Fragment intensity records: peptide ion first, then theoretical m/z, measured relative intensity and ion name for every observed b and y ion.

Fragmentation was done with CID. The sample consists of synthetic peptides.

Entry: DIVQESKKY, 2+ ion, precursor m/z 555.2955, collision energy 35
182.081 / 200 <y1>, 229.118 / 450 <b2>, 310.176 / 260 <y2>, 327.676 / 30 <y5^2+>, 328.187 / 170 <b3>, 391.706 / 50 <y6^2+>, 400.711 / 20 <b7^2+>, 438.271 / 80 <y3>,
441.240 / 1000 <y7^2+>, 456.245 / 160 <b4>, 464.759 / 100 <b8^2+>, 497.782 / 520 <y8^2+>, 525.303 / 240 <y4>, 585.288 / 170 <b5>, 654.346 / 330 <y5>, 672.320 / 130 <b6>,
782.404 / 420 <y6>, 800.415 / 100 <b7>, 881.473 / 390 <y7>, 928.510 / 230 <b8>

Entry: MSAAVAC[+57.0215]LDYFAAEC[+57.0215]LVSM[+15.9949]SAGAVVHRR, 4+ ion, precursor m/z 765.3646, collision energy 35
284.177 / 20 <y4^2+>, 290.117 / 30 <b3>, 331.220 / 10 <y2>, 333.712 / 10 <y5^2+>, 361.154 / 70 <b4>, 367.198 / 20 <y10^3+>, 369.230 / 30 <y6^2+>, 396.208 / 10 <y11^3+>,
397.741 / 20 <y7^2+>, 429.231 / 20 <y12^3+>, 433.259 / 50 <y8^2+>, 460.222 / 170 <b5>, 468.279 / 10 <y3>, 476.775 / 60 <y9^2+>, 520.270 / 80 <y14^3+>, 531.260 / 70 <b6>,
550.293 / 140 <y10^2+>, 563.284 / 50 <y15^3+>, 567.347 / 30 <y4>, 586.963 / 110 <y16^3+>, 593.809 / 430 <y11^2+>, 610.642 / 100 <y17^3+>, 643.343 / 550 <y12^2+>, 659.665 / 110 <y18^3+>,
666.416 / 60 <y5>, 691.290 / 190 <b7>, 699.885 / 370 <y13^2+>, 714.019 / 190 <y19^3+>, 737.453 / 140 <y6>, 752.361 / 250 <y20^3+>, 779.901 / 510 <y14^2+>, 790.056 / 130 <y21^3+>,
794.474 / 20 <y7>, 804.374 / 90 <b8>, 843.400 / 240 <y22^3+>, 844.422 / 550 <y15^2+>, 865.511 / 50 <y8>, 867.079 / 1000 <y23^3+>, 879.941 / 360 <y16^2+>, 900.101 / 320 <y24^3+>,
915.459 / 730 <y17^2+>, 919.401 / 200 <b9>, 923.781 / 50 <y25^3+>, 947.460 / 550 <y26^3+>, 952.544 / 90 <y9>, 962.113 / 60 <b27^3+>, 988.993 / 510 <y18^2+>, 1070.525 / 230 <y19^2+>,
1082.464 / 150 <b10>, 1099.579 / 20 <y10>, 1128.038 / 290 <y20^2+>, 1184.580 / 200 <y21^2+>, 1186.611 / 30 <y11>, 1229.533 / 70 <b11>, 1264.596 / 80 <y22^2+>, 1300.570 / 110 <b12>,
1371.607 / 20 <b13>, 1385.167 / 20 <y25^2+>

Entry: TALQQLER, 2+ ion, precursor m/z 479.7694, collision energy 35
173.092 / 220 <b2>, 175.119 / 90 <y1>, 286.176 / 190 <b3>, 304.162 / 200 <y2>, 337.185 / 30 <y5^2+>, 393.727 / 1000 <y6^2+>, 414.235 / 110 <b4>, 417.246 / 190 <y3>,
429.246 / 50 <y7^2+>, 542.293 / 60 <b5>, 545.304 / 500 <y4>, 655.377 / 110 <b6>, 673.363 / 680 <y5>, 784.420 / 80 <b7>, 786.447 / 630 <y6>, 857.484 / 20 <y7>

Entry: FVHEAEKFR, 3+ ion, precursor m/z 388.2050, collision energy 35
247.144 / 60 <b2>, 322.187 / 40 <y2>, 325.685 / 50 <y5^2+>, 450.282 / 50 <y3>, 458.735 / 1000 <y7^2+>, 508.270 / 100 <y8^2+>, 513.246 / 20 <b4>, 650.362 / 30 <y5>,
779.405 / 20 <y6>

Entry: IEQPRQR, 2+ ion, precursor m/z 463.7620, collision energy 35
175.119 / 100 <y1>, 243.134 / 110 <b2>, 278.669 / 110 <y4^2+>, 303.178 / 90 <y2>, 312.677 / 20 <b5^2+>, 342.699 / 1000 <y5^2+>, 371.193 / 50 <b3>, 407.220 / 80 <y6^2+>,
556.331 / 100 <y4>, 624.346 / 70 <b5>, 684.390 / 20 <y5>, 752.405 / 80 <b6>

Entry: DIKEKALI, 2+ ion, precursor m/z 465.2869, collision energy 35
229.118 / 60 <b2>, 245.186 / 30 <y2>, 343.198 / 10 <b6^2+>, 351.231 / 340 <y6^2+>, 399.740 / 100 <b7^2+>, 407.773 / 1000 <y7^2+>, 444.318 / 30 <y4>, 486.256 / 20 <b4>,
573.361 / 170 <y5>, 614.351 / 30 <b5>, 685.388 / 40 <b6>, 701.456 / 250 <y6>, 798.472 / 60 <b7>

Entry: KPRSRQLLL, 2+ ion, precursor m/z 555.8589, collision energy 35
245.186 / 51 <y2>, 313.198 / 77 <b5^2+>, 321.719 / 103 <y5^2+>, 377.228 / 103 <b6^2+>, 382.256 / 103 <b3>, 433.770 / 179 <b7^2+>, 443.285 / 590 <y7^2+>, 469.288 / 154 <b4>,
486.329 / 51 <y4>, 490.312 / 1000 <b8^2+>, 491.811 / 359 <y8^2+>, 625.389 / 128 <b5>, 642.430 / 51 <y5>, 729.462 / 282 <y6>, 885.563 / 26 <y7>

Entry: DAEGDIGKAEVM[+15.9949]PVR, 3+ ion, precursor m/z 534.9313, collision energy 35
186.124 / 10 <y3^2+>, 187.071 / 110 <b2>, 259.641 / 20 <y4^2+>, 309.176 / 70 <y5^2+>, 316.114 / 100 <b3>, 371.240 / 160 <y3>, 373.135 / 50 <b4>, 393.685 / 20 <b8^2+>,
409.215 / 30 <y7^2+>, 429.204 / 10 <b9^2+>, 473.263 / 220 <y8^2+>, 488.162 / 80 <b5>, 493.725 / 100 <b10^2+>, 501.774 / 600 <y9^2+>, 518.276 / 150 <y4>, 543.259 / 30 <b11^2+>,
558.316 / 220 <y10^2+>, 601.246 / 130 <b6>, 615.829 / 170 <y11^2+>, 617.344 / 220 <y5>, 644.340 / 1000 <y12^2+>, 658.268 / 30 <b7>, 665.303 / 10 <b13^2+>, 708.861 / 740 <y13^2+>,
714.837 / 20 <b14^2+>, 746.387 / 20 <y6>, 786.363 / 10 <b8>, 817.424 / 10 <y7>, 857.400 / 10 <b9>, 986.443 / 50 <b10>

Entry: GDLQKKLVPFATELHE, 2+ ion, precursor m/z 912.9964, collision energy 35
285.119 / 30 <y2>, 286.140 / 10 <b3>, 398.203 / 20 <y3>, 414.198 / 30 <b4>, 521.764 / 30 <y9^2+>, 527.246 / 30 <y4>, 542.293 / 10 <b5>, 628.294 / 20 <y5>,
642.353 / 10 <y11^2+>, 649.877 / 20 <b12^2+>, 670.388 / 50 <b6>, 699.331 / 40 <y6>, 706.401 / 30 <y12^2+>, 714.398 / 20 <b13^2+>, 770.940 / 20 <b14^2+>, 783.472 / 160 <b7>,
826.972 / 140 <y14^2+>, 839.470 / 1000 <b15^2+>, 846.399 / 40 <y7>, 882.541 / 440 <b8>, 884.486 / 50 <y15^2+>, 943.452 / 490 <y8>, 979.594 / 20 <b9>, 1042.520 / 150 <y9>,
1126.662 / 30 <b10>, 1155.604 / 100 <y10>, 1197.699 / 40 <b11>, 1283.699 / 100 <y11>, 1298.747 / 20 <b12>, 1411.794 / 20 <y12>, 1427.789 / 40 <b13>, 1540.873 / 50 <b14>